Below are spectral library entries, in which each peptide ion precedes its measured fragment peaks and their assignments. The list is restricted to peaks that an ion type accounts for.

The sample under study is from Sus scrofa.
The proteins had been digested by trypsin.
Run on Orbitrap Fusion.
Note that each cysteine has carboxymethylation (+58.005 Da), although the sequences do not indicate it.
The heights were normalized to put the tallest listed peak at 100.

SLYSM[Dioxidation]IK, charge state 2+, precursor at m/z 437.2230
(129.102, 3) y1-H2O
(130.086, 1) y1-NH3
(136.076, 13) immonium Y
(147.113, 3) y1
(173.128, 100) a2
(201.123, 11) b2
(251.069, 5) int. SM[Dioxidation]
(260.197, 6) y2
(337.165, 2) y5++
(364.153, 1) int. SM[Dioxidation]I
(396.122, 17) int. YSM[Dioxidation]-H2O
(414.133, 14) int. YSM[Dioxidation]
(423.227, 7) y3
(510.259, 23) y4
(527.217, 3) int. LYSM[Dioxidation]
(655.311, 4) y5-H2O
(673.321, 53) y5
(786.408, 1) y6
Confidence: highly likely